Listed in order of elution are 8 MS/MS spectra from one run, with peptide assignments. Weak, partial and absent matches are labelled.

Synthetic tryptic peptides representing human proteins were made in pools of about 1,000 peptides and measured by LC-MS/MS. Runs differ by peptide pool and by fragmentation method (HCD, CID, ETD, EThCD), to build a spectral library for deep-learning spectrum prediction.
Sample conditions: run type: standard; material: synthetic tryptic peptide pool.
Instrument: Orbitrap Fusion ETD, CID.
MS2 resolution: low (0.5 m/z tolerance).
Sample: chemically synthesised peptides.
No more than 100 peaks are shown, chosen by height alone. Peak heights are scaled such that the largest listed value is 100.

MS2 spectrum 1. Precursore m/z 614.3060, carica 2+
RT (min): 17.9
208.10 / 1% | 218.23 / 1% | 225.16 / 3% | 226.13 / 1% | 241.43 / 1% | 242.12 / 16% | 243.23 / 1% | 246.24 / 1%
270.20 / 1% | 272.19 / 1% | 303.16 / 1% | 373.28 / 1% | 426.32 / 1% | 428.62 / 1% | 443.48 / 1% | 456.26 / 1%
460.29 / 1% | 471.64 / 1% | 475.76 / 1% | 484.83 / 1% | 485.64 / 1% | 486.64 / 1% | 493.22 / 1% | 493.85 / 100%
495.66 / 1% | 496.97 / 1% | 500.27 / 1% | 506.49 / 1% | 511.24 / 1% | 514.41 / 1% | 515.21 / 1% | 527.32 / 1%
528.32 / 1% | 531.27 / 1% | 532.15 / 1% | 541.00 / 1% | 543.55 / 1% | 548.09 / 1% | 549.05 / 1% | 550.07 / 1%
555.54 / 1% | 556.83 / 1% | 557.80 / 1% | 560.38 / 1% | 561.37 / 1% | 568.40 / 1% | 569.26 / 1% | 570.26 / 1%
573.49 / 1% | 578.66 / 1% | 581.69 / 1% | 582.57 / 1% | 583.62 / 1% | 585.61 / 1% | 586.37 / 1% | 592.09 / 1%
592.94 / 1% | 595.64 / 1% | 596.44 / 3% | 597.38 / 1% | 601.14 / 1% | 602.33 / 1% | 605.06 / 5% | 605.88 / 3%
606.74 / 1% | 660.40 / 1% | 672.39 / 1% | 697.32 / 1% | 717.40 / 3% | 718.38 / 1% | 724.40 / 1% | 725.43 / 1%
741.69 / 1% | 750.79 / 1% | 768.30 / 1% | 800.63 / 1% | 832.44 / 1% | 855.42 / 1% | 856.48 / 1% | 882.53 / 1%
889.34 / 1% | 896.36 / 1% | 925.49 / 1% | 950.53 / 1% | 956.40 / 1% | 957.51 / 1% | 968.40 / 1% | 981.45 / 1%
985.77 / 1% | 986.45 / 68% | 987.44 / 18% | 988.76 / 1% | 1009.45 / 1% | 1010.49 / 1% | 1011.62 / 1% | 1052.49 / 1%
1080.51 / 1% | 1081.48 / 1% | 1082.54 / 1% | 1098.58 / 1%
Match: LQPGDGEASTPR (probable)
Assignments: {"717.40": "y7", "986.45": "y10", "493.85": "y10 2+", "242.12": "b2", "225.16": "b2-NH3", "718.38": "y7 isotope", "987.44": "y10 isotope"}

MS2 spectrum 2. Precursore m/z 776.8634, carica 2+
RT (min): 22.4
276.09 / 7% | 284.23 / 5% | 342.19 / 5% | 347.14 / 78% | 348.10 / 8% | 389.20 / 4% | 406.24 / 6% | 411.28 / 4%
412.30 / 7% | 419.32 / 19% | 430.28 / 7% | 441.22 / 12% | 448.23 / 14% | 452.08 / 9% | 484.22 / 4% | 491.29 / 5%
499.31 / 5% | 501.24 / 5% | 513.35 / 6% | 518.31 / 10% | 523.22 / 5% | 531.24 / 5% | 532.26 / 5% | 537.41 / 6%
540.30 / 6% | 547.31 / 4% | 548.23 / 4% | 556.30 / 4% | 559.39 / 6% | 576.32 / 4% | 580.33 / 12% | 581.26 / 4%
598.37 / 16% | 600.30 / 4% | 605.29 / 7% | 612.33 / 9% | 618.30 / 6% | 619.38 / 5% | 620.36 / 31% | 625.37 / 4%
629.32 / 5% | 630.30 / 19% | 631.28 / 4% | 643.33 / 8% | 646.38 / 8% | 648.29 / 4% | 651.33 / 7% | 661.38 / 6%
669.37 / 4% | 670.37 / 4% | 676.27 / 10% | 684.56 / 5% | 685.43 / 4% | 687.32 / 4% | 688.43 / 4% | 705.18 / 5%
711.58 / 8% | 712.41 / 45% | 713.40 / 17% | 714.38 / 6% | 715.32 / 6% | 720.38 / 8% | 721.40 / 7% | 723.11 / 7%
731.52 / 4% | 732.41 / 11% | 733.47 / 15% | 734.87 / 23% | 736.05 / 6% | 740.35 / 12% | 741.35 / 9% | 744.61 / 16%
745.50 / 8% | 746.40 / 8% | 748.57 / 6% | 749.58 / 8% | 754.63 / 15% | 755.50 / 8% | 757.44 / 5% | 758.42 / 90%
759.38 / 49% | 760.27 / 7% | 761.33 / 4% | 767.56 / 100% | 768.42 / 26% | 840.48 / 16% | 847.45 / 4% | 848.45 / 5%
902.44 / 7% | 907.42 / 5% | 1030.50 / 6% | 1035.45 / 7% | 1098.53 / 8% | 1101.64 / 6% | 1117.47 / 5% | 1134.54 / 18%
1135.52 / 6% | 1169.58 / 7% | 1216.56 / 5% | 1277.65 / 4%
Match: (+26)-M(ox)YDAQQQQVGTNK (probable)
Assignments: {"419.32": "y4", "518.31": "y5", "646.38": "y6", "902.44": "y8", "1030.50": "y9", "1101.64": "y10", "1216.56": "y11", "452.08": "b3", "523.22": "b4", "651.33": "b5", "907.42": "b7", "1035.45": "b8", "1134.54": "b9", "629.32": "y6-NH3", "757.44": "y7-NH3", "1117.47": "b9-NH3", "767.56": "precursor-H2O 2+", "1135.52": "b9 isotope"}

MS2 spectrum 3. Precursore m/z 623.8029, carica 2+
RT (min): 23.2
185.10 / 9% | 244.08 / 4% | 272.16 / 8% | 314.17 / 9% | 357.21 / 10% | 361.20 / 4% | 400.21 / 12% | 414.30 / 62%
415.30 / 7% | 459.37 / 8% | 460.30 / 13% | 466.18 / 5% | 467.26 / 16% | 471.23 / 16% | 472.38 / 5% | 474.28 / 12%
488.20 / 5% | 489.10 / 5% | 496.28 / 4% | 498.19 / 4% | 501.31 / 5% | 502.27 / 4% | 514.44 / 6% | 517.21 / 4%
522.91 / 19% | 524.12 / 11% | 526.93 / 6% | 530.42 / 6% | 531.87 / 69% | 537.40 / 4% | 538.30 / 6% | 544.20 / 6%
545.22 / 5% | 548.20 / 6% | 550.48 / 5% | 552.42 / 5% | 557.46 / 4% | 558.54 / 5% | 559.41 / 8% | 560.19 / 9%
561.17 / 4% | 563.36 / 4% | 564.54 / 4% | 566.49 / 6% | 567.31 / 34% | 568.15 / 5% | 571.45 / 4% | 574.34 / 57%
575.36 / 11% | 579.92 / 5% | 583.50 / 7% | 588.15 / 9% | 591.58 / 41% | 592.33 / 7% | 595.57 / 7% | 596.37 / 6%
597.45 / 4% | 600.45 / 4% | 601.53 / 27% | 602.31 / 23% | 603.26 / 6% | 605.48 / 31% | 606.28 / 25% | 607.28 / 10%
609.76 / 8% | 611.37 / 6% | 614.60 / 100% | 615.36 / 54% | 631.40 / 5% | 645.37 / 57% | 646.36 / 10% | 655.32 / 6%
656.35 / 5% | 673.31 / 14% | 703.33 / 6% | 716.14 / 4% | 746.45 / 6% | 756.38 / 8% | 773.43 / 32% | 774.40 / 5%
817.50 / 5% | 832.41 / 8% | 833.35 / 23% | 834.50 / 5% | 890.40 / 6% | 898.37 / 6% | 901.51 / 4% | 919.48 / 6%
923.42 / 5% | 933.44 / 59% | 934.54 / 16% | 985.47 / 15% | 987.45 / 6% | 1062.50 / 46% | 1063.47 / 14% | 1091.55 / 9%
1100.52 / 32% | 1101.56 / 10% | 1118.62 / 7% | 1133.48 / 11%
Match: IAEC(cam)QAC(cam)GPLK (confident)
Assignments: {"357.21": "y3", "414.30": "y4", "574.34": "y5", "645.37": "y6", "773.43": "y7", "933.44": "y8", "467.26": "y8 2+", "1062.50": "y9", "531.87": "y9 2+", "1133.48": "y10", "567.31": "y10 2+", "185.10": "b2", "314.17": "b3", "474.28": "b4", "602.31": "b5", "673.31": "b6", "833.35": "b7", "890.40": "b8", "987.45": "b9", "1100.52": "b10", "756.38": "y7-NH3", "522.91": "y9-H2O 2+", "655.32": "b6-H2O", "614.60": "precursor-H2O 2+", "415.30": "y4 isotope", "575.36": "y5 isotope", "603.26": "b5 isotope", "646.36": "y6 isotope", "774.40": "y7 isotope", "834.50": "b7 isotope", "934.54": "y8 isotope", "1063.47": "y9 isotope", "1101.56": "b10 isotope"}

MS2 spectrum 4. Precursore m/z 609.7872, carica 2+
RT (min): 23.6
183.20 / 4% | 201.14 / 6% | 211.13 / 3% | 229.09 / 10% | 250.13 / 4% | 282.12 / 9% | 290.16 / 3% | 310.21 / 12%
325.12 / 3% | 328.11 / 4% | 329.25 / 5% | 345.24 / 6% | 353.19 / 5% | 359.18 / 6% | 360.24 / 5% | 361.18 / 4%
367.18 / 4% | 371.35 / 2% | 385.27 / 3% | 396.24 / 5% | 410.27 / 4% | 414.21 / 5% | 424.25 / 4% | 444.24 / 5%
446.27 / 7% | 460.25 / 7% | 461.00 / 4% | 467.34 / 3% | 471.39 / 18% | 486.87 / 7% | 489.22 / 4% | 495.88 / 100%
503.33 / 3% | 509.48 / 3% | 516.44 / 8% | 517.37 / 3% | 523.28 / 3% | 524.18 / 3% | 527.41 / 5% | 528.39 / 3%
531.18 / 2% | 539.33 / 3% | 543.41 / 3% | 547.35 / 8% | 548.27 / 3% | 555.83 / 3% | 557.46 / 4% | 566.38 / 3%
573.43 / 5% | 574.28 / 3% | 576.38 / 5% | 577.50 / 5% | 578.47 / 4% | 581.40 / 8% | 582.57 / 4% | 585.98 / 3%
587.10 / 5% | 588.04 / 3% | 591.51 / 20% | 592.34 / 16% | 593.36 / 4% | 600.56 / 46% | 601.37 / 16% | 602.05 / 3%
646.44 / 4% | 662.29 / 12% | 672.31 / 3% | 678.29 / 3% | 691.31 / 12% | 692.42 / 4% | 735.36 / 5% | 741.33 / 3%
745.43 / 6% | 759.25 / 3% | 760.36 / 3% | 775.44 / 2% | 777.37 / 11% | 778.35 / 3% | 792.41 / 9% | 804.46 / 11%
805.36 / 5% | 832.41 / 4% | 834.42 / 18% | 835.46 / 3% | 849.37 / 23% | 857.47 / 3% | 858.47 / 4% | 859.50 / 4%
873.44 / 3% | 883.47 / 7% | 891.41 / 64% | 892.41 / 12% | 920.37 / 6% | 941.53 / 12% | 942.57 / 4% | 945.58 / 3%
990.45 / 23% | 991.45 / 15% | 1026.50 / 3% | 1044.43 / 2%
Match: EVVGGDDSDGLR (confident)
Assignments: {"345.24": "y3", "460.25": "y4", "547.35": "y5", "662.29": "y6", "777.37": "y7", "834.42": "y8", "891.41": "y9", "990.45": "y10", "495.88": "y10 2+", "229.09": "b2", "385.27": "b4", "672.31": "b7", "1044.43": "b11", "873.44": "y9-H2O", "211.13": "b2-H2O", "310.21": "b3-H2O", "367.18": "b4-H2O", "424.25": "b5-H2O", "539.33": "b6-H2O", "741.33": "b8-H2O", "1026.50": "b11-H2O", "201.14": "a2", "414.21": "a5", "600.56": "precursor-H2O 2+", "548.27": "y5 isotope", "778.35": "y7 isotope", "835.46": "y8 isotope", "892.41": "y9 isotope", "991.45": "y10 isotope"}

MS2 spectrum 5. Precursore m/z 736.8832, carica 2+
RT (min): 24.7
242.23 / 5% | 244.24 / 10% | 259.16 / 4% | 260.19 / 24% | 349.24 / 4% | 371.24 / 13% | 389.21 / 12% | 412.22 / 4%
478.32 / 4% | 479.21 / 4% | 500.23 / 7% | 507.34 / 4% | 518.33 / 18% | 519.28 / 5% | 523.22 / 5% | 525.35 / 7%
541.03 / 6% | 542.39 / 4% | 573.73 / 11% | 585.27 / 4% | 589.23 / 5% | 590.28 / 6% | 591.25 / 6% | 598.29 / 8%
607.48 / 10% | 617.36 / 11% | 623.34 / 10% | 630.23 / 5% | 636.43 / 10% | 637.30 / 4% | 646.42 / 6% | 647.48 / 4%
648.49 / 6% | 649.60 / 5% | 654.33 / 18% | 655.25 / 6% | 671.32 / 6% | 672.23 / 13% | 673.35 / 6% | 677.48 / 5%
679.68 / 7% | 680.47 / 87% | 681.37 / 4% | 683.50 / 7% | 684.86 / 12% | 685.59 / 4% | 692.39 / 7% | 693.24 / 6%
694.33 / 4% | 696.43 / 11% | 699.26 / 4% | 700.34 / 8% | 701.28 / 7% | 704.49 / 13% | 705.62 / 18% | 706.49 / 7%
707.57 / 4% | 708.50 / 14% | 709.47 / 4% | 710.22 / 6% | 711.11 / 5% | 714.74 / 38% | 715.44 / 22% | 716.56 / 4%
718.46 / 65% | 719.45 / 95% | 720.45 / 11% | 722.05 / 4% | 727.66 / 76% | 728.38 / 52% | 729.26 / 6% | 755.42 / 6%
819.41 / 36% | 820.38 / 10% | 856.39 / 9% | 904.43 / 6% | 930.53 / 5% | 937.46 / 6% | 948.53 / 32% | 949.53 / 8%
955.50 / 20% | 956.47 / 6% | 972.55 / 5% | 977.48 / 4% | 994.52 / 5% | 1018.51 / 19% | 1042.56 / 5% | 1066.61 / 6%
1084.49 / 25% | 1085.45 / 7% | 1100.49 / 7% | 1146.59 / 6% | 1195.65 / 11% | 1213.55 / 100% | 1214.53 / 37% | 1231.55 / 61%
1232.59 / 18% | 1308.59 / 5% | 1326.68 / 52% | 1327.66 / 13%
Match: LKD(-h2o)GEETTVEEIK (possible); LKDGE(-h2o)ETTVEEIK (unlikely)
Same sequence; the site is what is uncertain.
Assignments, taking the likeliest candidate: {"260.19": "y2", "389.21": "y3", "518.33": "y4", "617.36": "y5", "718.46": "y6", "819.41": "y7", "948.53": "y8", "1231.55": "y11", "680.47": "y12 2+", "525.35": "b5", "654.33": "b6", "755.42": "b7", "856.39": "b8", "955.50": "b9", "1084.49": "b10", "1213.55": "b11", "1326.68": "b12", "371.24": "y3-H2O", "500.23": "y4-H2O", "700.34": "y6-H2O", "930.53": "y8-H2O", "507.34": "b5-H2O", "937.46": "b9-H2O", "1066.61": "b10-H2O", "1195.65": "b11-H2O", "1308.59": "b12-H2O", "607.48": "b11 2+ or y11-H2O 2+", "727.66": "precursor-H2O 2+", "519.28": "y4 isotope", "655.25": "b6 isotope", "820.38": "y7 isotope", "949.53": "y8 isotope", "956.47": "b9 isotope", "1085.45": "b10 isotope", "1214.53": "b11 isotope", "1232.59": "y11 isotope", "1327.66": "b12 isotope"}

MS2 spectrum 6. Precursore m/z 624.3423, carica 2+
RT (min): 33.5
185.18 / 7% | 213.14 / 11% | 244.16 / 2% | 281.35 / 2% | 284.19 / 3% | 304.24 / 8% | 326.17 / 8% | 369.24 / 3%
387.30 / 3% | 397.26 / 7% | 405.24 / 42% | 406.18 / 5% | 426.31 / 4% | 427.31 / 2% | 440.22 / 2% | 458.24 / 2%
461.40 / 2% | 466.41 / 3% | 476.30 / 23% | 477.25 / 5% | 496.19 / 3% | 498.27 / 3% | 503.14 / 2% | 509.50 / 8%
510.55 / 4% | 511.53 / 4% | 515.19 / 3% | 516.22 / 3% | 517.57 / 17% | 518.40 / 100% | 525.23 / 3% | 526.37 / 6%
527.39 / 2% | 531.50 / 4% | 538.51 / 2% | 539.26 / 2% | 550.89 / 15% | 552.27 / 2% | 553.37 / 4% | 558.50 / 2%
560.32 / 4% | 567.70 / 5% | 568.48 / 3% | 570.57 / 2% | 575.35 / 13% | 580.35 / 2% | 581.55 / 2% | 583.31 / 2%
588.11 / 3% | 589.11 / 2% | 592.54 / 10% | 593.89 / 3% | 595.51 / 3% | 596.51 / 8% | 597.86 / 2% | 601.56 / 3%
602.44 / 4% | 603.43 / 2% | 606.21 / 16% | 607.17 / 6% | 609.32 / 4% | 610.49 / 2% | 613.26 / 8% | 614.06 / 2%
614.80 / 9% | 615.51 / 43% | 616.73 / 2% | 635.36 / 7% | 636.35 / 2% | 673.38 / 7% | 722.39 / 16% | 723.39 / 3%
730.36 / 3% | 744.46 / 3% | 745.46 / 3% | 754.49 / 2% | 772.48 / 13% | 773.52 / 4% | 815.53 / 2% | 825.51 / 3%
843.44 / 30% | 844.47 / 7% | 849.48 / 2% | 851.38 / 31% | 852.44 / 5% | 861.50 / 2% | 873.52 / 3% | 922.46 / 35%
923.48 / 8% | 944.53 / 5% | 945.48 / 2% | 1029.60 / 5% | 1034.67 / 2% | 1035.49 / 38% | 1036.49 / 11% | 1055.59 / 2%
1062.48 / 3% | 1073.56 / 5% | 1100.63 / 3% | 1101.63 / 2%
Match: LVLAEM(ox)VATER (confident)
Assignments: {"304.24": "y2", "405.24": "y3", "476.30": "y4", "575.35": "y5", "722.39": "y6", "851.38": "y7", "922.46": "y8", "1035.49": "y9", "518.40": "y9 2+", "213.14": "b2", "326.17": "b3", "397.26": "b4", "526.37": "b5", "673.38": "b6", "772.48": "b7", "843.44": "b8", "944.53": "b9", "1073.56": "b10", "509.50": "y9-H2O 2+", "754.49": "b7-H2O", "825.51": "b8-H2O", "1055.59": "b10-H2O", "185.18": "a2", "369.24": "a4", "744.46": "a7", "815.53": "a8", "615.51": "precursor-H2O 2+", "406.18": "y3 isotope", "477.25": "y4 isotope", "527.39": "b5 isotope", "723.39": "y6 isotope", "773.52": "b7 isotope", "844.47": "b8 isotope", "852.44": "y7 isotope", "923.48": "y8 isotope", "945.48": "b9 isotope", "1036.49": "y9 isotope"}

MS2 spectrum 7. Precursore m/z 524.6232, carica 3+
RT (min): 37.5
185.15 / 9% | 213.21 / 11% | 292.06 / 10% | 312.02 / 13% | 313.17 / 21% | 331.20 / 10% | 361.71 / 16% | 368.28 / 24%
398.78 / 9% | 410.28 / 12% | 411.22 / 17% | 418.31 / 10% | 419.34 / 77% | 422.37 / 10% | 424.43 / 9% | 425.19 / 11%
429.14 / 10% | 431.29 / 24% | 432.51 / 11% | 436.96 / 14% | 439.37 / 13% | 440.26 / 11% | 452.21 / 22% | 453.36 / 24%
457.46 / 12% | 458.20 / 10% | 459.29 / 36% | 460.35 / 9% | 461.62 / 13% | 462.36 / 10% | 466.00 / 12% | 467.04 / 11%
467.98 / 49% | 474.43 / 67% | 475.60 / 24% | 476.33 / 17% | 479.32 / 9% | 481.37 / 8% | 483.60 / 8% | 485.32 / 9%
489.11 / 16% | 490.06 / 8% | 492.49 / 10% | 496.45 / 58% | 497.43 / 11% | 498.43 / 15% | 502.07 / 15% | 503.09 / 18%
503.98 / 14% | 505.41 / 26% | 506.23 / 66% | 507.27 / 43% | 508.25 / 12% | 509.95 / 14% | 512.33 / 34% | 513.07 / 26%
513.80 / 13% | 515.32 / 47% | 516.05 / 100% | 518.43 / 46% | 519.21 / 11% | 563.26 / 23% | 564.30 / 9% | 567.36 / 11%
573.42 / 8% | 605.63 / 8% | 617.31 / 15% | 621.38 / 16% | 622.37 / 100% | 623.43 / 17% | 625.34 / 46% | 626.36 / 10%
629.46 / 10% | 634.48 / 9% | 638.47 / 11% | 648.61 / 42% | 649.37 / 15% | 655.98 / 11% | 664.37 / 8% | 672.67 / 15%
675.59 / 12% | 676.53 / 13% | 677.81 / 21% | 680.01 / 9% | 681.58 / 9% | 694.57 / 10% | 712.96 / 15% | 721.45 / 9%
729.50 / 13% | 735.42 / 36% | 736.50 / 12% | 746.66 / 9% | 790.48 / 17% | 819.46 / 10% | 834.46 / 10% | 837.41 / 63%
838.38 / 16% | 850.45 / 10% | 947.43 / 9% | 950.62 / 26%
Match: no peptide assigned

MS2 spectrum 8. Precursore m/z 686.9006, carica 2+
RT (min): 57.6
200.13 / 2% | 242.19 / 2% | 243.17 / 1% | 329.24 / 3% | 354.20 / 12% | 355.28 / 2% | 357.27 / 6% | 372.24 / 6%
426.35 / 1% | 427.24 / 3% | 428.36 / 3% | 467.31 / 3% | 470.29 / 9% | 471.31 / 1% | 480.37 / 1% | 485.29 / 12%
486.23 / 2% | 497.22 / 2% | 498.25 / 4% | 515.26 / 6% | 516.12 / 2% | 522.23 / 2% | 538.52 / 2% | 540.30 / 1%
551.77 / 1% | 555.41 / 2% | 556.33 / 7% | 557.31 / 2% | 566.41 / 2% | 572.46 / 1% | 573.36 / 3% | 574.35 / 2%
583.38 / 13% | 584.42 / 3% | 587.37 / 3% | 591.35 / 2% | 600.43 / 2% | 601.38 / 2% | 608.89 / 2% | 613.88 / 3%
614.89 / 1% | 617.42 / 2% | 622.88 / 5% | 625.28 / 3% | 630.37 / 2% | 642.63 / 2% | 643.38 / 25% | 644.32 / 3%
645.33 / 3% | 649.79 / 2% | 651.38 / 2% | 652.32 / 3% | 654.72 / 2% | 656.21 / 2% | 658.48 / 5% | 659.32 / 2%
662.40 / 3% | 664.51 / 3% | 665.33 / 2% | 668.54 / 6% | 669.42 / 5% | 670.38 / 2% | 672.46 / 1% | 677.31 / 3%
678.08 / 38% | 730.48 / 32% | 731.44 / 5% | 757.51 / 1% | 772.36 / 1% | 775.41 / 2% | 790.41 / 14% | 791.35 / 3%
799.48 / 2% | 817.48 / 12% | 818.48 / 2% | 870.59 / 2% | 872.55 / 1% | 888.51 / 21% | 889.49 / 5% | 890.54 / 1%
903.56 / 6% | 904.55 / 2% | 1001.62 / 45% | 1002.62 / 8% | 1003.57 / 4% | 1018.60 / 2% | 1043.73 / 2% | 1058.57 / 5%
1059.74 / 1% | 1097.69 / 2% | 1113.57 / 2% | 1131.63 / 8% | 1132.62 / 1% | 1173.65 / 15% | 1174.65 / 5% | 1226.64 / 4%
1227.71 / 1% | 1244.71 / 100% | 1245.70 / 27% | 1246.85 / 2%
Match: no confident match